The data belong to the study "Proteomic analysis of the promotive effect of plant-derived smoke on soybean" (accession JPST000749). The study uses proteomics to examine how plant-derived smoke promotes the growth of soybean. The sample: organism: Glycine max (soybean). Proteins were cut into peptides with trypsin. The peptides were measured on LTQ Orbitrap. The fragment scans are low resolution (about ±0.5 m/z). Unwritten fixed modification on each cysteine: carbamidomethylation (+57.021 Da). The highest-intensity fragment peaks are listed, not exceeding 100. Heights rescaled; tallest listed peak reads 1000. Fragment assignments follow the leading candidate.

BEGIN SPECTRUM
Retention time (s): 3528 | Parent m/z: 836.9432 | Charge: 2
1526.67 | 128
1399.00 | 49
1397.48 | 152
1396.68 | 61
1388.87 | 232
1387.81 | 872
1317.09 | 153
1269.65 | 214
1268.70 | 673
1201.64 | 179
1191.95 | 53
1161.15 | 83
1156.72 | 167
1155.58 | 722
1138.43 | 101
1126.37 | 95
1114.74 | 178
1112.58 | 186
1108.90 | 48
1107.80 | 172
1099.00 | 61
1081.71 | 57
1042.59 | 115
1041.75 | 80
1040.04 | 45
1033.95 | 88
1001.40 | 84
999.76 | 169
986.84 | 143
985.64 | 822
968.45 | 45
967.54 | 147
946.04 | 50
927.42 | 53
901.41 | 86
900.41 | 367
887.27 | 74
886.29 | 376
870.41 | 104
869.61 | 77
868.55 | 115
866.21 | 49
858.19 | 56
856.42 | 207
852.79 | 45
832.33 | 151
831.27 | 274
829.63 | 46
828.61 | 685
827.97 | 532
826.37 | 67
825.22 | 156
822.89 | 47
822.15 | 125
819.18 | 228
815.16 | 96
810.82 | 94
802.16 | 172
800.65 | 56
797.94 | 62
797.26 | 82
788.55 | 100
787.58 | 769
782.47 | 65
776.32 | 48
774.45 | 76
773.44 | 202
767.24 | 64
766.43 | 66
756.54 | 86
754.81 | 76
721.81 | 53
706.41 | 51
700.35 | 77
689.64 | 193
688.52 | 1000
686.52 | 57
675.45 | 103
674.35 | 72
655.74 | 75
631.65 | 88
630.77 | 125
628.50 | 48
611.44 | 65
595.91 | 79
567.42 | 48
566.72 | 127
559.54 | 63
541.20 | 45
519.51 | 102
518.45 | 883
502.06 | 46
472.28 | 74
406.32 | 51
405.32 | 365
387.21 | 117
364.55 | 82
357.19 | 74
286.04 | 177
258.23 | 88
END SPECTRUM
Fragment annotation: 258.23 = a2+ or y2-H2O+, 286.04 = b2+, 357.19 = b3+, 387.21 = y3-H2O+, 405.32 = y3+, 406.32 = y3+ iso1, 472.28 = b4+, 518.45 = y4+, 519.51 = y4+ iso1, 541.20 = b5-H2O+, 674.35 = b6+, 688.52 = y6+, 689.64 = y6+ iso1, 773.44 = b7+, 774.45 = b7+ iso1, 787.58 = y7+, 788.55 = y7+ iso1, 827.97 = parent-H2O++, 868.55 = b8-H2O+, 869.61 = b8-H2O+ iso1, 886.29 = b8+, 887.27 = b8+ iso1, 900.41 = y8+, 901.41 = y8+ iso1, 967.54 = b9-H2O+, 968.45 = b9-H2O+ iso1, 985.64 = b9+, 986.84 = b9+ iso1, 999.76 = y9+, 1042.59 = b10+, 1114.74 = y10+, 1155.58 = b11+, 1156.72 = b11+ iso1, 1201.64 = y11+, 1268.70 = b12+, 1269.65 = b12+ iso1, 1387.81 = y13+, 1388.87 = y13+ iso1, 1526.67 = b14+
Candidate: WVADSDVIVGILEEK
P(correct): 85%
Other possibilities: WVADSDVIVGLLEEK (10%)
I/L variants: identical fragment masses.
Modified residues: none | Elemental formula: C76H121N17O25 | Explained intensity: 64% | Bond coverage: 12 of 14 | Order taken from the database: W1-V2